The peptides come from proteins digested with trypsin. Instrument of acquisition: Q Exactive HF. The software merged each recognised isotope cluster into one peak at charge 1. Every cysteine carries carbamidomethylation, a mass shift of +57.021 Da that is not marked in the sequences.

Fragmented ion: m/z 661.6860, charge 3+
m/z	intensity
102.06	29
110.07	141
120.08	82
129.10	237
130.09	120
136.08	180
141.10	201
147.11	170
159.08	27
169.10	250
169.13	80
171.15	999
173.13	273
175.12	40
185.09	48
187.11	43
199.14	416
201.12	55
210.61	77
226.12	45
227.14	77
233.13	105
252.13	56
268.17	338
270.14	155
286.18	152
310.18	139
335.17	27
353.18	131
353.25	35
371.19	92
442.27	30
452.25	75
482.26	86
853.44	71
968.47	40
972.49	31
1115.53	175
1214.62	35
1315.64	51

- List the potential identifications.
    VVSIPATTVFDKQDTAYK 99%

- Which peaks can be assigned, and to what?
  171.15 a2; 199.14 b2; 268.17 b3-H2O; 173.13 internal SI-CO; 169.10 internal PA; 129.10 y1-H2O; 141.10 internal PA-CO; 136.08 imm. Y; 1115.53 y9; 147.11 y1; 270.14 internal PAT; 286.18 b3; 310.18 y2; 130.09 y1-NH3; 371.19 internal PATT; 482.26 y4; 120.08 imm. F; 853.44 y7; 252.13 internal PAT-H2O; 201.12 internal SI; 1315.64 y11; 187.11 internal VS; 968.47 y8

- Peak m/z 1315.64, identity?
  m/z 1315.64 corresponds to y11, i.e. the last 11 residues (TVFDKQDTAYK), charge 1+.

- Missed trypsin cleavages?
  Uncut after K12; total 1.